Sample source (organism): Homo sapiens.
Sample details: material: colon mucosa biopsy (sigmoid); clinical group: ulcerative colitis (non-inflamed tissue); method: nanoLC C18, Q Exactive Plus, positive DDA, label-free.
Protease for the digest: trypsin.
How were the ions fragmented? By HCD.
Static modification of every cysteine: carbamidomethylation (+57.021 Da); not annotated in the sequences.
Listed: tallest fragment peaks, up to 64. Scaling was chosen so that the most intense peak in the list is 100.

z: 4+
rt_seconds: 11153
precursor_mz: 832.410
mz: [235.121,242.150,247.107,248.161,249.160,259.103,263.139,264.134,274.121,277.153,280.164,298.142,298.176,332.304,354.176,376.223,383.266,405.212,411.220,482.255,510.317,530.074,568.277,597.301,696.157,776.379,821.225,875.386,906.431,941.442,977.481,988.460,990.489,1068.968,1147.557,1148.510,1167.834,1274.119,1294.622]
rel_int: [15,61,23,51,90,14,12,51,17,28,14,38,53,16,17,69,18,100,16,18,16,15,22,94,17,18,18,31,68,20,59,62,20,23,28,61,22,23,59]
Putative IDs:
#1 IVYLQYPSLIPHHQCSQLCLYDWYTK isolated at M+1, probability 75%
#2 IVYLQYPSLIPHHQCSQ(deam)LCLYDWYTK, probability 5%
#3 IVYLQYPSLIPHHQ(deam)CSQLCLYDWYTK, probability 5%
From protein: Acylamino-acid-releasing enzyme (APEH, P13798)
Location: 314-339
Observed mass: 3325.611 Da (M+1 peak)
Matched peaks for the leading candidate:
405.212 YLQ internal
597.301 y_4
376.223 b_3
988.460 y_7
1148.510 y_8
298.176 PSL internal
248.161 y_2
875.386 y_6
568.277 YLQY internal
411.220 y_3
280.164 PSL-H2O internal